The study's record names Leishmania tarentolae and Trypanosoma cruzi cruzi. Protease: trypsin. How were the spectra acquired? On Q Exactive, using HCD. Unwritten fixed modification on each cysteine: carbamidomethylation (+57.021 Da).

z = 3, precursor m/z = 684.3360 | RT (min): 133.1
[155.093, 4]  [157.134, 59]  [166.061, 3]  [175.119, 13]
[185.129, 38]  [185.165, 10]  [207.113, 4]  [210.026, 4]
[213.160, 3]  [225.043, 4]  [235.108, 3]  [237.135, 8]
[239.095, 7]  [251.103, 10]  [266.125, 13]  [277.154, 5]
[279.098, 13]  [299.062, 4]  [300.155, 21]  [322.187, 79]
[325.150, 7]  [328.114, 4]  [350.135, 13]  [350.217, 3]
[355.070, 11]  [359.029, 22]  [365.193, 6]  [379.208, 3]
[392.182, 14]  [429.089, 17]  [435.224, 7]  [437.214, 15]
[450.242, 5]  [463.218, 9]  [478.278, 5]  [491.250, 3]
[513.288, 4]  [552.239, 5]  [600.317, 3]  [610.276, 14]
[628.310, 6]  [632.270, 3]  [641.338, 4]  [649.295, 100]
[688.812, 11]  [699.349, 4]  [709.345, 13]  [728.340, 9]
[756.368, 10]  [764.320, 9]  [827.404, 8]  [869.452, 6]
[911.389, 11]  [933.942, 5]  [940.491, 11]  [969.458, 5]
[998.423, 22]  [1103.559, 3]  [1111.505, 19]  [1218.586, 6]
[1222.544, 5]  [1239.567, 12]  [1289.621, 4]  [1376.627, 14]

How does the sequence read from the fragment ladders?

At charge 3+, a precursor m/z of 684.3360 gives a neutral mass of 2049.986 Da.

y ladder, starting at 19.018 for water plus a proton, read from the C-terminus:
y1 175.119: +156.101 = R
y2 322.187: +147.068 = F
y3 437.214: +115.027 = D
y4 552.239: +115.025 = D
y5 649.295: +97.056 = P
y6 764.320: +115.025 = D
y7 911.389: +147.069 = F
y8 998.423: +87.034 = S
y9 1111.505: +113.082 = L/I
y10 1239.567: +128.062 = Q
y11 1376.627: +137.060 = H
Step from the last y ion to MH+: 674.37 = a gap of unknown composition

The b-ion series, read from the N-terminus, with a start of 1.007 (one proton):
b2 185.129: +184.122 = maybe A + L/I; order not shown
b3 300.155: +115.026 = D
b4 463.218: +163.063 = Y
b? 940.491: +477.273 = a gap of unknown composition

Across the two ladders, b 463.218 to the complement of y 1376.627: 212.16 = maybe L/I + V; order not shown

Putting the steps together: <184.122>DY<212.16>HQLSFDPDDFR. This is not a full sequence. L = Leu or Ile.

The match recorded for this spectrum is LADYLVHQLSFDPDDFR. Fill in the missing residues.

The gap of 184.122 is LA, calculated 184.121.
The gap of 212.16 is LV, calculated 212.152.
Its calculated mass is 2049.980 Da, and the precursor gives 2049.986.

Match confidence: confident, 99%
Marked peaks: {"649.295": "y(5)", "322.187": "y(2)", "157.134": "a(2)", "185.129": "b(2)", "998.423": "y(8)", "300.155": "b(3)", "1111.505": "y(9)", "437.214": "y(3)", "392.182": "int(DYL)", "1376.627": "y(11)", "266.125": "int(HQ)", "279.098": "int(DY)", "350.135": "int(ADY)", "175.119": "y(1)", "1239.567": "y(10)", "940.491": "b(8)", "688.812": "y(11)^2", "911.389": "y(7)", "185.165": "int(LV-CO)", "251.103": "int(DY-CO)", "764.320": "y(6)", "463.218": "b(4)", "237.135": "int(VH)", "435.224": "a(4)", "325.150": "y(5)^2", "365.193": "int(VHQ)", "552.239": "y(4)", "933.942": "y(15)^2", "478.278": "int(LVHQ)", "1222.544": "y(10)-NH3", "969.458": "y(16)^2", "277.154": "int(YL)", "328.114": "int(DPD)", "207.113": "int(SF-CO)", "350.217": "int(LVH)", "632.270": "y(5)-NH3", "379.208": "int(HQL)", "213.160": "int(LV)", "235.108": "int(SF)", "491.250": "int(DYLV)"}